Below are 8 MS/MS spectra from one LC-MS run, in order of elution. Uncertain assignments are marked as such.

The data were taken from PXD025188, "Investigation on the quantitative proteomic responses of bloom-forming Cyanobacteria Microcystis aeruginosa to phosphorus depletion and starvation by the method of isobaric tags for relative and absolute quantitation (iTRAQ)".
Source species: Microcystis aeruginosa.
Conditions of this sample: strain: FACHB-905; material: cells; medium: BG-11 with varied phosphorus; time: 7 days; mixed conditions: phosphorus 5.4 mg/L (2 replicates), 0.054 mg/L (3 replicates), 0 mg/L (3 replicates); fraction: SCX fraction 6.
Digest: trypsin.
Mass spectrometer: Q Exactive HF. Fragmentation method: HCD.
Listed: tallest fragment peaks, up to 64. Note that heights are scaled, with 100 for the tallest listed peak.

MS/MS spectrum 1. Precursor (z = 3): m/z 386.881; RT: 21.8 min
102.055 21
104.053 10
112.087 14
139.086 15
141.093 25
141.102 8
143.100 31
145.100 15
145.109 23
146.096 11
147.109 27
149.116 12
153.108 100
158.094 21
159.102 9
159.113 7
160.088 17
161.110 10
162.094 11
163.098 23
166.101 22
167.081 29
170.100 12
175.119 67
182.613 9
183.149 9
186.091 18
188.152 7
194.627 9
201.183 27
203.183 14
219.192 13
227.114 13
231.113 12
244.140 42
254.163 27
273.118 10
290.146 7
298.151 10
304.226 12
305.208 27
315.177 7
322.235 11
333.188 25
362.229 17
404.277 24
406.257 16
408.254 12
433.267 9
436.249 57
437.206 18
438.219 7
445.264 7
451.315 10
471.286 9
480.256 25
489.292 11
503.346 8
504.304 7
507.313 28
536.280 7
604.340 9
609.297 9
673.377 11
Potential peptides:
- (itraq8)-MIEFASR as its M+1 isotope | near certain
Elemental formula: C44[13C]7H84N13[15N]O14S | Matched intensity: 27% | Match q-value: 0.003 | Observed mass: 1157.621 Da (M+1 peak)
Explained peaks:
175.12  y1
333.19  y3
480.26  y4
609.30  y5
436.25  b1
158.09  y1-NH3
244.14  y2-H2O
315.18  y3-H2O
408.25  a1
102.06  imm(E)
104.05  imm(M)
112.09  imm(R-NH3)

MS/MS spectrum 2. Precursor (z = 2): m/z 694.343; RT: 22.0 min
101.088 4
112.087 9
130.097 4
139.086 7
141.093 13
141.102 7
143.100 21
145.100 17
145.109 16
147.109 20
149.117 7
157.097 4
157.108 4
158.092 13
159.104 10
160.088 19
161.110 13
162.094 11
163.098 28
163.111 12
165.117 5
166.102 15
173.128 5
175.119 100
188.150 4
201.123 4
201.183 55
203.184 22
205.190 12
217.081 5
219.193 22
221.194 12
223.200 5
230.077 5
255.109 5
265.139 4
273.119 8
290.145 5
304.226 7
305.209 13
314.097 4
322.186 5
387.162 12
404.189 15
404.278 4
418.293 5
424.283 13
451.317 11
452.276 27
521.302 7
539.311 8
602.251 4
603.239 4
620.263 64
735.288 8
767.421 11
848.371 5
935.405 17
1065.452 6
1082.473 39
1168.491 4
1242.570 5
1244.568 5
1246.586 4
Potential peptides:
- (itraq8)-FSLDSENDR as its M+1 isotope | near certain
Elemental formula: C51[13C]7H91N16[15N]O22 | Matched intensity: 42% | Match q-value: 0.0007 | Observed mass: 1386.671 Da (M+1 peak)
Explained peaks:
175.12  y1
290.15  y2
404.19  y3
620.26  y5
735.29  y6
848.37  y7
935.41  y8
452.28  b1
539.31  b2
767.42  b4
157.11  y1-H2O
158.09  y1-NH3
273.12  y2-NH3
387.16  y3-NH3
602.25  y5-H2O
603.24  y5-NH3
521.30  b2-H2O
424.28  a1
112.09  imm(R-NH3)
305.21  intact tag

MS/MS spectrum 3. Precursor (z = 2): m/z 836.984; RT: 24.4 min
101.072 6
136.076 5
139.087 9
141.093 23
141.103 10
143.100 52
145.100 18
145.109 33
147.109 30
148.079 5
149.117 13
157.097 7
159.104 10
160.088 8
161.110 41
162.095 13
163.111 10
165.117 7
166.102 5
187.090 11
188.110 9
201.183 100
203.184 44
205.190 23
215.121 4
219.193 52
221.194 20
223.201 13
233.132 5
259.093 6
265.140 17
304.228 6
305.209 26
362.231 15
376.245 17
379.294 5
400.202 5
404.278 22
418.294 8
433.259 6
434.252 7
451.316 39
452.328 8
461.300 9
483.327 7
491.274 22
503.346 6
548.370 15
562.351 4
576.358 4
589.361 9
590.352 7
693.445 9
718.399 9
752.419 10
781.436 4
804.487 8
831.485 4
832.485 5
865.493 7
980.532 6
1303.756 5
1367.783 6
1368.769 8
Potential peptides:
- (itraq8)-ADVQILM(ox)EK(itraq8) as its M+2 isotope | very likely
Elemental formula: C59[13C]14H127N17[15N]2O22S | Matched intensity: 14% | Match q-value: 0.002 | Observed mass: 1671.953 Da (M+2 peak)
Explained peaks:
451.32  y1
376.25  b1
491.27  b2
718.40  b4
831.49  b5
562.35  a3
101.07  imm(Q)
305.21  intact tag
832.49  b5 isotope

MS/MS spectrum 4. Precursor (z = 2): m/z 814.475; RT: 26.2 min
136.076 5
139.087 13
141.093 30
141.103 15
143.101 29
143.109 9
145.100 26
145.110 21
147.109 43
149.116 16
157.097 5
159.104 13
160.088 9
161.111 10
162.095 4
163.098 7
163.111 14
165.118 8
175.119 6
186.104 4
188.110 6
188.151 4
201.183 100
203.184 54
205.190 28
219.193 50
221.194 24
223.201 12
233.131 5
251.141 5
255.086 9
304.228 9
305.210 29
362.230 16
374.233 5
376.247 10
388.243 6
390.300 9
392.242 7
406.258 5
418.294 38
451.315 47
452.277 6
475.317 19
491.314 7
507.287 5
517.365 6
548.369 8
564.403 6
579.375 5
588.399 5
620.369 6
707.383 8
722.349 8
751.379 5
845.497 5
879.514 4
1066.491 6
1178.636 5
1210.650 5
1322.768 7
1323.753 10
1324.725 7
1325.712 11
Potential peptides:
- (itraq8)-IGIGAEMAEK(itraq8) as its M+1 isotope | toss-up
Observed mass: 1626.935 Da (M+1 peak)
Explained peaks:
451.32  y1
418.29  b1
475.32  b2
588.40  b3
845.50  b6
390.30  a1
305.21  intact tag

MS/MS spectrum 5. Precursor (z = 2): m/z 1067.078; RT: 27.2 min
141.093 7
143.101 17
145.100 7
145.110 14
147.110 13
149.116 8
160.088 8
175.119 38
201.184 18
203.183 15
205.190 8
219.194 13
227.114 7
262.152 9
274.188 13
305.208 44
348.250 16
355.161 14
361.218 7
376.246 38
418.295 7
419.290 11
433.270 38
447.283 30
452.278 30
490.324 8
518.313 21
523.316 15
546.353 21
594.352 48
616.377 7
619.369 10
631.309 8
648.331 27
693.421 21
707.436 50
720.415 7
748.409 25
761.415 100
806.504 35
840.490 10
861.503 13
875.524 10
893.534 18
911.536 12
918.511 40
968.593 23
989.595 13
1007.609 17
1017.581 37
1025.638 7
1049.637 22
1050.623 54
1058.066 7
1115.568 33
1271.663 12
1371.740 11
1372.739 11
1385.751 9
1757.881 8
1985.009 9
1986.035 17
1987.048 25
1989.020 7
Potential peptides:
- (itraq8)-AAATELGVPAADIPTSTSR as its M+1 isotope | near certain
Elemental formula: C84[13C]7H154N25[15N]O32 | Matched intensity: 41% | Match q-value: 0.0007 | Observed mass: 2132.141 Da (M+1 peak)
Explained peaks:
175.12  y1
262.15  y2
648.33  y6
761.42  y7
1115.57  y11
1271.66  y13
376.25  b1
447.28  b2
619.37  b4
748.41  b5
861.50  b6
918.51  b7
1017.58  b8
1371.74  b12
631.31  y6-NH3
348.25  a1
419.29  a2
490.32  a3
720.42  a5
989.60  a8
1058.07  prec-NH3++
355.16  int(PAAD)
1372.74  b12 isotope

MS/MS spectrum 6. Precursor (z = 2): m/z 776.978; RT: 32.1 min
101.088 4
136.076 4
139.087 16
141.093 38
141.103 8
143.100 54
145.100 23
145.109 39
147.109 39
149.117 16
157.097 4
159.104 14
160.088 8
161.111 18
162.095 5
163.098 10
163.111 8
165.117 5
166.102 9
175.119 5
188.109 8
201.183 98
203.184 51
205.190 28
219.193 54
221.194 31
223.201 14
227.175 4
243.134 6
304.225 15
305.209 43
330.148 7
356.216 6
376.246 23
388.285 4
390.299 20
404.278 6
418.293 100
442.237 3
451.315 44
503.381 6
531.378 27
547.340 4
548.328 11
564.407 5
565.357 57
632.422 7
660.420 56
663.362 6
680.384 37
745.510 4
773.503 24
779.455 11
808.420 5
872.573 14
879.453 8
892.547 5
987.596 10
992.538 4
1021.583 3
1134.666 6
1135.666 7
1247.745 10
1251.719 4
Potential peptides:
- (itraq8)-IELLVDNK(itraq8) as its M+1 isotope | toss-up
- (itraq8)-IELVLDNK(itraq8) as its M+1 isotope | long shot
These differ by one swap of neighbours.
Observed mass: 1551.941 Da (M+1 peak)
Explained peaks (first sequence):
451.32  y1
565.36  y2
680.38  y3
779.46  y4
892.55  y5
1134.67  y7
418.29  b1
547.34  b2
660.42  b3
773.50  b4
872.57  b5
987.60  b6
548.33  y2-NH3
663.36  y3-NH3
390.30  a1
632.42  a3
745.51  a4
356.22  int(ELL)
305.21  intact tag
1135.67  y7 isotope

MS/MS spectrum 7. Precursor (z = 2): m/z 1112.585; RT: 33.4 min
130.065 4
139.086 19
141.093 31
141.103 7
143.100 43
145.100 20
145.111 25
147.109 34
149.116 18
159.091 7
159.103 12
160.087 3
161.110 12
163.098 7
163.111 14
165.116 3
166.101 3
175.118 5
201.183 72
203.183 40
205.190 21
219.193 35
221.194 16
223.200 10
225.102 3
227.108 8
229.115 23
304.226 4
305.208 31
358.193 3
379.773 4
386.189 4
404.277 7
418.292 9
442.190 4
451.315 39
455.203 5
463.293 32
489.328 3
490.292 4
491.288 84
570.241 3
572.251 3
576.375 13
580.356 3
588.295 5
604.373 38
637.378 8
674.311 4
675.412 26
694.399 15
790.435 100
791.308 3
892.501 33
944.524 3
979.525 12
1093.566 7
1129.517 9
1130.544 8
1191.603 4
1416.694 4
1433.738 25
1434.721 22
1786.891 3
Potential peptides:
- (itraq8)-WLADPGWNSPTGGEK(itraq8) as its M+1 isotope | near certain
Elemental formula: C87[13C]14H151N25[15N]2O29 | Matched intensity: 45% | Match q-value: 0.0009 | Observed mass: 2223.155 Da (M+1 peak)
Explained peaks:
451.32  y1
580.36  y2
637.38  y3
694.40  y4
892.50  y6
979.53  y7
1093.57  y8
1433.74  y11
491.29  b1
604.37  b2
675.41  b3
790.44  b4
1416.69  y11-NH3
463.29  a1
576.38  a2
442.19  int(PTGGE)
455.20  int(PGWN)
159.09  imm(W)
305.21  intact tag

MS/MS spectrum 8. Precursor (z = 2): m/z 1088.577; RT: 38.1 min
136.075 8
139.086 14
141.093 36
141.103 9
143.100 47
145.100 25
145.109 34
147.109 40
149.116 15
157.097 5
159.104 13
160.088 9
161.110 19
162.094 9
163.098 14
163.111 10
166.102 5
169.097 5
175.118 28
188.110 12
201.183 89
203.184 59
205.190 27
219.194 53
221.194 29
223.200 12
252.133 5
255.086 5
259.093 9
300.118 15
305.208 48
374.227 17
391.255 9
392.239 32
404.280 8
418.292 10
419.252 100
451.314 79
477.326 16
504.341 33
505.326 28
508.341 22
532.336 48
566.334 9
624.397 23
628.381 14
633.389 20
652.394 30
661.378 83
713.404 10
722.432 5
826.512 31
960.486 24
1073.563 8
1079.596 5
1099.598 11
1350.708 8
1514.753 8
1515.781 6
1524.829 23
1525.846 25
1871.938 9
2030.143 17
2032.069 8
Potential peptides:
- (itraq8)-NLEPSDIQNFFDK(itraq8) as its M+1 isotope | near certain
Elemental formula: C84[13C]14H151N23[15N]2O30 | Matched intensity: 33% | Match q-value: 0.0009 | Observed mass: 2175.139 Da (M+1 peak)
Explained peaks:
451.31  y1
566.33  y2
713.40  y3
1514.75  y10
419.25  b1
532.34  b2
661.38  b3
960.49  b6
1073.56  b7
391.26  a1
504.34  a2
633.39  a3
300.12  int(PSD)
305.21  intact tag